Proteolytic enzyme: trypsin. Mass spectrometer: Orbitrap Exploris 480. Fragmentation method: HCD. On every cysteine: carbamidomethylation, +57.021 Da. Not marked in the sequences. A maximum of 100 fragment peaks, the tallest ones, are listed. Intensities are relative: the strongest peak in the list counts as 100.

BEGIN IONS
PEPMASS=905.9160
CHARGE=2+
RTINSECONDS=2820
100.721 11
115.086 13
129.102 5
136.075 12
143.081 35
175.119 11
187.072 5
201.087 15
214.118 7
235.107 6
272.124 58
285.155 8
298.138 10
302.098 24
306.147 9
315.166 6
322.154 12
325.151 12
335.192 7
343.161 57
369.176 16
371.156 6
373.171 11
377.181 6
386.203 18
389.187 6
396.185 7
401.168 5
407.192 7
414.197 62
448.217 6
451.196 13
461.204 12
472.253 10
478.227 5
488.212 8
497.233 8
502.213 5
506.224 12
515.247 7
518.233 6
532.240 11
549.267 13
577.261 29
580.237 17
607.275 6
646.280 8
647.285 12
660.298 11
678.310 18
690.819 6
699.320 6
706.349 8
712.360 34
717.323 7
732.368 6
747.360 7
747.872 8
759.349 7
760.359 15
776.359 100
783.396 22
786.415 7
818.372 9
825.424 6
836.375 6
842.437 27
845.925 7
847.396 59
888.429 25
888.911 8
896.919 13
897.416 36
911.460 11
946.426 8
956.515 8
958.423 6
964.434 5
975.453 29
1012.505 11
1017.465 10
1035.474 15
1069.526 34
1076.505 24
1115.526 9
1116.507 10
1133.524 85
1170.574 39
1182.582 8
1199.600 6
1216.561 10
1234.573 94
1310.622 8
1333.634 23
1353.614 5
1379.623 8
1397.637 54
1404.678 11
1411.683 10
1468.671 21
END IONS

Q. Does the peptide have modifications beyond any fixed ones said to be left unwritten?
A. Modified: yes (oxidation on M16).

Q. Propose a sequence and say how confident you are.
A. AAEAAYTGTQAPVEEM(ox)R
Match confidence: almost certain

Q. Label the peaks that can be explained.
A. 115.086 is a2, 136.075 is immonium Y, 143.081 is b2, 175.119 is y1, 201.087 is int(AE), 235.107 is int(AY), 272.124 is b3, 306.147 is int(AAY), 315.166 is a4, 322.154 is y2, 325.151 is b4-18, 343.161 is b4, 386.203 is a5, 396.185 is b5-18, 407.192 is int(AAYT), 414.197 is b5, 451.196 is y3, 549.267 is a6, 577.261 is b6, 580.237 is y4, 660.298 is b7-18, 678.310 is b7, 699.320 is y12(2+), 712.360 is y6-64, 717.323 is b8-18, 776.359 is y6, 783.396 is y7-64, 818.372 is b9-18, 836.375 is b9, 847.396 is y7, 896.919 is precursor-18(2+), 911.460 is y8-64, 946.426 is b10-18, 958.423 is y8-17, 964.434 is b10, 975.453 is y8, 1012.505 is y9-64, 1017.465 is b11-18, 1035.474 is b11, 1069.526 is y10-64, 1076.505 is y9, 1116.507 is y10-17, 1133.524 is y10, 1170.574 is y11-64, 1216.561 is y11-18, 1234.573 is y11, 1333.634 is y12-64, 1379.623 is y12-18, 1397.637 is y12, 1404.678 is y13-64, 1468.671 is y13